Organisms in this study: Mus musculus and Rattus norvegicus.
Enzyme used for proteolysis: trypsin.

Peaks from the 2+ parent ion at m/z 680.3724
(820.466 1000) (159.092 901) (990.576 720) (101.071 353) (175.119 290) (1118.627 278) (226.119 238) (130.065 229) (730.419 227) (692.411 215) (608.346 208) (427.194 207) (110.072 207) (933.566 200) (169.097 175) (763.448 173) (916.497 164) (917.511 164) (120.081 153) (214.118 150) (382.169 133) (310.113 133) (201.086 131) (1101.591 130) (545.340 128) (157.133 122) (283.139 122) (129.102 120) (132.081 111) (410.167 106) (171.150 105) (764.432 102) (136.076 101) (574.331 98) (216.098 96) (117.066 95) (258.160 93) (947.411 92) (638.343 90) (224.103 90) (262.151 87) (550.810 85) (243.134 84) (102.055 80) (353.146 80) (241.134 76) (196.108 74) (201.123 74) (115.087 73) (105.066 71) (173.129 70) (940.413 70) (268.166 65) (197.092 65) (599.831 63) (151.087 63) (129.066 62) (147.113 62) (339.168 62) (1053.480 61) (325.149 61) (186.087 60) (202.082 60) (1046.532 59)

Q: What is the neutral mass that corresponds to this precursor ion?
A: 1358.730 Da, i.e. (m/z − 1.00728) × 2.

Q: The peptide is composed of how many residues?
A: Its length is 13 residues.

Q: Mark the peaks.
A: y1 at 175.12; y5 at 545.34; y6 at 692.41; y7 at 763.45; y8 at 820.47; y10 at 990.58; y11 at 1118.63; y12++ at 608.35; b4 at 427.19; y11-H2O++ at 550.81; y12-NH3++ at 599.83; b2-H2O at 224.10; b3-NH3 at 353.15; b4-NH3 at 410.17; a1 at 117.07; a2 at 214.12; internal GA at 129.07; internal QG at 186.09; internal PQ at 226.12; internal PQG at 283.14; immonium Q at 101.07; immonium F at 120.08

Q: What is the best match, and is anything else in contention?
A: [+57.0215]-SPQGLGAFTAVVR
ID confidence: strong, 85%
Next best: anything else (very weak, 15%)

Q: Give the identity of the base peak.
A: Assignment for m/z 820.466: y8, i.e. the last 8 residues (GAFTAVVR), charge 1+.

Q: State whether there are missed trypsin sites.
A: There are none.

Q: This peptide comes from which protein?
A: Receptor-type tyrosine-protein phosphatase S (Ptprs, B0V2N1, Mus musculus), residues 585 to 597 (other genes whose proteins hold it: 4).

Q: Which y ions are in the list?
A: y1, y5, y6, y7, y8, y10, y11 and y12.